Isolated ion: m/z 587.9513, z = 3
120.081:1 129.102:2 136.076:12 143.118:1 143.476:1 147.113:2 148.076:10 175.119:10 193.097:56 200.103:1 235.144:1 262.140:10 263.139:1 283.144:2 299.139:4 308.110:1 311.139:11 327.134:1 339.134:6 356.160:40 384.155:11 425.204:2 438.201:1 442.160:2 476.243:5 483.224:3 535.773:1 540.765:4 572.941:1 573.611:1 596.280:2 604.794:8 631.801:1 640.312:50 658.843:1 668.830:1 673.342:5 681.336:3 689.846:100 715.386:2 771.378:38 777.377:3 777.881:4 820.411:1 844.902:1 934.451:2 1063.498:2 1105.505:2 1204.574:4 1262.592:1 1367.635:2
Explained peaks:
120.08,F immonium
136.08,Y immonium
175.12,y1
193.10,a1
200.10,int AQ
235.14,int YV-28
263.14,int YV
356.16,a2
384.16,b2
476.24,y7(2+)
483.22,b3
540.77,y8(2+)
596.28,y9-17(2+)
604.79,y9(2+)
631.80,y10-17(2+)
640.31,y10(2+)
673.34,y5-17
681.34,y11-17(2+)
689.85,y11(2+)
771.38,y12(2+)
820.41,y6-17
934.45,y7-17
1063.50,y8-17
1262.59,y10-17
Putative peptide: (cam)-YYVAQENFPFRDR - probable, 85%
Modified residues: carbamidomethylation on the N-terminus
Chemical formula: C81H112N22O23
Explained intensity: 82%
Organism: Caenorhabditis elegans

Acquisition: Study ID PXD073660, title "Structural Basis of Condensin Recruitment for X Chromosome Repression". Sample: Caenorhabditis elegans. Conditions of this sample: treatment: BS3 cross-linking; dose: 0.5 mM BS3; extract: in-gel trypsin digest of cross-linked bands. Proteins were digested with trypsin. The mass spectrometer was Orbitrap Ascend.